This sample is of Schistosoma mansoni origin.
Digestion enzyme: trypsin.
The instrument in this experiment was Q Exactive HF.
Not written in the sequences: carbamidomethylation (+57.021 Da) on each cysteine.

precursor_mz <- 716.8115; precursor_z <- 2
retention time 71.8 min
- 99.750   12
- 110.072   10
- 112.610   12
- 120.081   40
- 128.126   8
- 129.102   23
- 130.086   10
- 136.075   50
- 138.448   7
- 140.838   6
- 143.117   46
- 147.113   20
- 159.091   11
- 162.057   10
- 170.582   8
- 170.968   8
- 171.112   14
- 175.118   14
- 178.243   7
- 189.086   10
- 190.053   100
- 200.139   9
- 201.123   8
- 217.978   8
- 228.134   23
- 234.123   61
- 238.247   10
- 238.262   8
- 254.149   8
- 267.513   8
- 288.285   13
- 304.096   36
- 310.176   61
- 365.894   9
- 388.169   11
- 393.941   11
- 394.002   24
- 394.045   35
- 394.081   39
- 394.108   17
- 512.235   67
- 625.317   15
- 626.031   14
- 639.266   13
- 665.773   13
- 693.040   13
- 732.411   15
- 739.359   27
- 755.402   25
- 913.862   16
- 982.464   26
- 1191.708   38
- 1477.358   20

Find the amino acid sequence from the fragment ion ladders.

Neutral mass 1431.608 Da (precursor m/z 716.8115, 2+).

In the y series, reading runs from the C-terminus and begins at water plus a proton (19.018):
y1 147.113: +128.095 = K
y2 310.176: +163.063 = Y
y4 512.235: +202.059 = a gap consistent with A + M, or D + S
y5 625.317: +113.082 = L/I
y6 739.359: +114.042 = N
y8 982.464: +243.105 = a gap consistent with D + K, or D + Q, or E + N, or G + W
MH+ exceeds the last y ion by 450.15, corresponding to a gap (residues unknown)

b series, N-terminal residue first, counted from a proton (1.007):
b1 190.053: +189.046 = M(+15.99) with the terminal +42.01
b2 304.096: +114.043 = N

From b 304.096, y 982.464 and the neutral mass: 147.06 = F

Result: [+42.0106]-M[+15.9949]NF{243.105}NL{202.059}YK, incomplete where a mass is shown. Mass does not tell L from I, so L stands for either.

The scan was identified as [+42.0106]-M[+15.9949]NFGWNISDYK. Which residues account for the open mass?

- GW: calculated 243.101, observed 243.105
- SD: calculated 202.059, observed 202.059
Calculated mass 1431.613 Da; observed 1431.608 Da.

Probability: 99%
Peak annotations: imm F 120.081, y(1)-H2O 129.102, y(1)-NH3 130.086, imm Y 136.075, y(1) 147.113, imm W 159.091, a(1) 162.057, b(1) 190.053, NI-CO internal 200.139, IS internal 201.123, NI internal 228.134, b(2) 304.096, y(2) 310.176, y(4) 512.235, y(5) 625.317, y(6) 739.359, y(8) 982.464